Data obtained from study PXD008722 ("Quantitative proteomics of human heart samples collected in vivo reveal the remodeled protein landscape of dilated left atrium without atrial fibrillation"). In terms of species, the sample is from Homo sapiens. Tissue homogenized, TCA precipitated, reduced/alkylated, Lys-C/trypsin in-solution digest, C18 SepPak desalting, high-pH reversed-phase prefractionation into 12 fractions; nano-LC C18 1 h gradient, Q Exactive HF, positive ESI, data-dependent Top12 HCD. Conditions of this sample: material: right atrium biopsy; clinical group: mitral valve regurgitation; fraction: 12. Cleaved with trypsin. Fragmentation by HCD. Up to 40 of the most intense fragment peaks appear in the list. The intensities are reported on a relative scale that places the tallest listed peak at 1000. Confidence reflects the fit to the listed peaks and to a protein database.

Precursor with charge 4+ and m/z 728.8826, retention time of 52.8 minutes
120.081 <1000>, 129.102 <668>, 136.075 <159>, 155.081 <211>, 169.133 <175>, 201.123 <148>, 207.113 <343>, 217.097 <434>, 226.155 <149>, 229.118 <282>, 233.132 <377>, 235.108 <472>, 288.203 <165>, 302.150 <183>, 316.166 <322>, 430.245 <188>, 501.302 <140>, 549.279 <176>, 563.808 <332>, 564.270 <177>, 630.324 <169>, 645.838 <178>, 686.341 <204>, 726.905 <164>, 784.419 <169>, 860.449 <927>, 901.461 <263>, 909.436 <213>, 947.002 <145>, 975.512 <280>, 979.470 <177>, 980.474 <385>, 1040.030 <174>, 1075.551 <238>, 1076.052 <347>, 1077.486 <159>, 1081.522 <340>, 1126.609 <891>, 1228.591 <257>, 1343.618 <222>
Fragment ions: 120.081 Imm-F | 129.102 y1-H2O | 155.081 int PG | 201.123 int IS | 207.113 a2 | 217.097 b2-H2O | 226.155 y2-H2O | 229.118 int EV | 235.108 b2 | 302.150 int PGF | 316.166 b3-H2O | 430.245 int PGFK | 501.302 y5 | 563.808 y11^2+ | 630.324 int PGFKAE | 726.905 y14^2+ | 784.419 y15^2+ | 860.449 y25^3+ | 901.461 y9 | 947.002 y18^2+ | 975.512 y19^2+ | 1040.030 y20^2+ | 1075.551 y21^2+ | 1076.052 y21^2+ isotope | 1126.609 y11 | 1228.591 b12-H2O
Putative IDs:
1. FSVPGFKAEGPEVDVNLPKADVDISGPK | 90%
Formula: C132H206N32O42 | Monoisotopic mass: 2911.4967 Da | Explained intensity: 74% | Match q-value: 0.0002 | From protein: Neuroblast differentiation-associated protein AHNAK (AHNAK, Q09666) | Protein positions: 757-784 | Precursor neutral mass: 2911.501 Da | Order not fixed by the main ion series: F1-S2, P4-K7, P11-V13, V15-L17, P18-K19, A20-D23, I24-K28